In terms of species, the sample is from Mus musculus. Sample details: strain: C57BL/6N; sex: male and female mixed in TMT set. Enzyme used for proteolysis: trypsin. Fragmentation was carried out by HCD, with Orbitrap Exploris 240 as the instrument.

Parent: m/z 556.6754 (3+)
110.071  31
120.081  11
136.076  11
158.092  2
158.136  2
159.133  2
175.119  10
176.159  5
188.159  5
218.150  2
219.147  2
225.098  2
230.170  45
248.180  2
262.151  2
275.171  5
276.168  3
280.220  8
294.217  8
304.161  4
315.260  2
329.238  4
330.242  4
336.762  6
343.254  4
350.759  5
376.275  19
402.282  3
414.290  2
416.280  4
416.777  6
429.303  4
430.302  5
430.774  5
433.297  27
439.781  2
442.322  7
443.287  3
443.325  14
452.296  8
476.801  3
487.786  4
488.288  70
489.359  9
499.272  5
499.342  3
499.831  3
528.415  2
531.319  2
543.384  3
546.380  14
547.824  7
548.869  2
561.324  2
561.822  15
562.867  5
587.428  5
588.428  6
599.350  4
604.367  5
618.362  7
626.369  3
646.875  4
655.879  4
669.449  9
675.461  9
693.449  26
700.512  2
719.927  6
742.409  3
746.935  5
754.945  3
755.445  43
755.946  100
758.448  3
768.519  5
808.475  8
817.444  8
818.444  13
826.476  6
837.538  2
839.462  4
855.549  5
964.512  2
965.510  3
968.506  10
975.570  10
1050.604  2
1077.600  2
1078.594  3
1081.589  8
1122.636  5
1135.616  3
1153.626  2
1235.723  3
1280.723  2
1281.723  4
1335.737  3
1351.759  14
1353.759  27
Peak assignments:
376.275,y1
433.297,y2
546.380,y3
693.449,y4
808.475,y5
968.506,y6
1081.589,y7
587.428,b1
294.217,b1²⁺
700.512,b2
350.759,b2²⁺
430.774,b3²⁺
975.570,b4
488.288,b4²⁺
1122.636,b5
561.822,b5²⁺
1235.723,b6
618.362,b6²⁺
646.875,b7²⁺
120.081,immonium F
230.170,tag ion
Peptide: (tmt)-K(tmt)IC(cam)DFLGK(tmt)
P(correct): 99%
Close rivals: none close
Modifications: a TMT 6/10/11-plex tag on the N-terminus, a TMT 6/10/11-plex tag on K1, carbamidomethylation on C3 and a TMT 6/10/11-plex tag on K8
Elemental formula: C68[13C]12H133N14[15N]3O18S
Monoisotopic mass: 1667.0049 Da
Matched intensity: 36%
Neutral mass: 1667.004 Da